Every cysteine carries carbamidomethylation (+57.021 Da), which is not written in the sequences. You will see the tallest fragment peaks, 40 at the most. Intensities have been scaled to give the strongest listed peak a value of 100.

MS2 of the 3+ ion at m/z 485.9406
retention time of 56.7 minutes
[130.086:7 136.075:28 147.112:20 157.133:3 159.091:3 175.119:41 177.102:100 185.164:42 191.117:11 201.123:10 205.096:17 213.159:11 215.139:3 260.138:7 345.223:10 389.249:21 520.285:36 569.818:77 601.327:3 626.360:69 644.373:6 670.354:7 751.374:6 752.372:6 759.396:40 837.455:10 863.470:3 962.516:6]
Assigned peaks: 175.119 (y(1) +R); 389.249 (y(3) +TI); 601.327 (y(5) +PD); 520.285 (y(9)++); 569.818 (y(10)++ +V); 626.360 (y(11)++ +I); 205.096 (b(2) +GF); 837.455 (y(7)-NH3); 177.102 (a(2)); 185.164 (int(IV-CO)); 213.159 (int(IV)); 215.139 (int(TI))
Ranking:
- GFIVNAPRPDTIR, 99%
Modifications: none
Formula: C65H106N20O18
Monoisotopic mass: 1454.7994 Da
Explained intensity: 71%
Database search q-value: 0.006

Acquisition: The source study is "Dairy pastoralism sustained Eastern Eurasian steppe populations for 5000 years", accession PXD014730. Experimental condition: organism: Homo sapiens (ancient); material: dental calculus; extract: demineralized, SP3 protein extraction. Protease: trypsin. For these measurements the instrument was Q Exactive.